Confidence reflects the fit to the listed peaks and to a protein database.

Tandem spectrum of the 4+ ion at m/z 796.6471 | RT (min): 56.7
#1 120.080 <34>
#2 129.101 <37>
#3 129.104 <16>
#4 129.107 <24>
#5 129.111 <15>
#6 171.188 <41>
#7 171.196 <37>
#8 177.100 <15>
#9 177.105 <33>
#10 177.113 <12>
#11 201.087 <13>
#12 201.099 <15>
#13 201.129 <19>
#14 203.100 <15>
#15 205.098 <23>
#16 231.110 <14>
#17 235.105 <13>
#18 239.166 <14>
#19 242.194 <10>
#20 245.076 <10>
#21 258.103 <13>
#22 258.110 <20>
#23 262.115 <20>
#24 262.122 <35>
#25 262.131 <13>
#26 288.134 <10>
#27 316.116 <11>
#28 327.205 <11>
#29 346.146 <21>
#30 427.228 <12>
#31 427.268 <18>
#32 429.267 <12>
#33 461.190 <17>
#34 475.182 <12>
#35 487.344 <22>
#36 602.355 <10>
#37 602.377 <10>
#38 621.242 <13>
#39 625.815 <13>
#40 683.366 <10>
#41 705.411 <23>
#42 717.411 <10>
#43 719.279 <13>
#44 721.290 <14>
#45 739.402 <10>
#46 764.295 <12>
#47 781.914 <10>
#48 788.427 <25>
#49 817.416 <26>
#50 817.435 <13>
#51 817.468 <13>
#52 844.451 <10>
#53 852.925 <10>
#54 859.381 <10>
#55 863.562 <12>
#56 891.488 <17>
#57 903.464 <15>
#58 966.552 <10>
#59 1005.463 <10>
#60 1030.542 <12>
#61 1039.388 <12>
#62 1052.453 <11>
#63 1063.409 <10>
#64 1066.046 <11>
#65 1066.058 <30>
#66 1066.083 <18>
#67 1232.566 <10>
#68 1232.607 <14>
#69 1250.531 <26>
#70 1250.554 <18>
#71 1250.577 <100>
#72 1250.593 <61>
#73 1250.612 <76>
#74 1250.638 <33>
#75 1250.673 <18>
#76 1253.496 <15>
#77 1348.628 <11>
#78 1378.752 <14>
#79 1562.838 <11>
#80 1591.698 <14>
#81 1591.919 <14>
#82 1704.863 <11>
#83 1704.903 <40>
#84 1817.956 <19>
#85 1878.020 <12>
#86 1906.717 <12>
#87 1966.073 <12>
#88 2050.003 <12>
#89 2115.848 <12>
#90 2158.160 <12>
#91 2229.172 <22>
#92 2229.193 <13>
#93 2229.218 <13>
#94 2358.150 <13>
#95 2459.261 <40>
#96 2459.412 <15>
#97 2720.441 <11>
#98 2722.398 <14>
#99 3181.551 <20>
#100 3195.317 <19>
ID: GFGAEDFTEVAEIIAAALKPSYDADDLKAR [0.90]
Modified residues: none
Chemical formula: C142H219N35O48
Error: -5.6 ppm
Share of listed intensity explained: 25%
Cleavages seen: 14 of 29
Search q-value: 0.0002
Source protein: Serine hydroxymethyltransferase (glyA, A0ABN8USW8)
Organism: Streptomyces globisporus
Peak identities:
120.080  Imm-F
177.100  a2+
205.098  b2+
258.110  int(GAE)
262.122  b3+
316.116  int(AED)
327.205  int(IAAA)
487.344  y4+
602.355  y5+
625.815  y11++
781.914  y14++
788.427  y7+
817.435  y15++
844.451  y16-NH3++
903.464  y8+
1030.542  y19++
1066.083  y20++
1232.607  y11-H2O+
1250.593  y11+
1348.628  b13-H2O+
1562.838  y14+
1704.903  y16+
1817.956  y17+
2722.398  y25+

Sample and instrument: Species: Streptomyces globisporus. Conditions of this sample: material: mycelium; setting: rhizosphere isolate of wild medicinal plants; medium: ISP-4 broth; time: 3 days growth; extract: intracellular proteins, tryptic digest. Digestion: trypsin. Acquisition instrument: TripleTOF 5600.